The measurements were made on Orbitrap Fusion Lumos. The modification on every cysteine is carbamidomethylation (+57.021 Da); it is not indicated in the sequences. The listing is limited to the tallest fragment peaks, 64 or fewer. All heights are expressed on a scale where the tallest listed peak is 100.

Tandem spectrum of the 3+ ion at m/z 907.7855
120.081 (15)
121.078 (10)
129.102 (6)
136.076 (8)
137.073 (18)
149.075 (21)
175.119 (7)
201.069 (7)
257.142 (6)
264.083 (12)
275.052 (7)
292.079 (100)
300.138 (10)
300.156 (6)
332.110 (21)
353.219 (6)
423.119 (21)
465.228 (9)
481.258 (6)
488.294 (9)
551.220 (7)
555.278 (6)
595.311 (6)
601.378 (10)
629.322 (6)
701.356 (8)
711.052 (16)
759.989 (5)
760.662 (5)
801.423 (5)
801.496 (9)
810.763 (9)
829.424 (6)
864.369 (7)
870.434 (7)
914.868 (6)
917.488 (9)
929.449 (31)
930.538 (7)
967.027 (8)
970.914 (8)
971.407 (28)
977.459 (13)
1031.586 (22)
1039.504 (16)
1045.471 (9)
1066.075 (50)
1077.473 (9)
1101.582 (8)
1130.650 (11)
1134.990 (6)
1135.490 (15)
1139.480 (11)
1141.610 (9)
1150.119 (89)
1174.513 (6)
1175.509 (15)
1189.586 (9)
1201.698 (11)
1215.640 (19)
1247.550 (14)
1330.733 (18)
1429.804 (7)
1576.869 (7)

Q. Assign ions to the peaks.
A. 175.119 is y(1), 488.294 is y(4), 601.378 is y(5), 801.496 is y(7), 930.538 is y(8), 1031.586 is y(9), 1130.650 is y(10), 1201.698 is y(11), 1330.733 is y(12), 1429.804 is y(13), 1576.869 is y(14), 917.488 is y(16)++, 967.027 is y(17)++, 1066.075 is y(19)++, 1150.119 is y(21)++, 1215.640 is y(22)++, 810.763 is y(22)+++, 292.079 is b(2), 423.119 is b(3), 1141.610 is y(21)-NH3++, 264.083 is a(2), 300.138 is int. MPA, 300.156 is int. VEA, 555.278 is int. PTVEQ, 595.311 is int. PAPTVE, 120.081 is imm. F

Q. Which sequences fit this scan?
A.
* MCMPAPTVEQFVEAVTETVLANKR (0.99)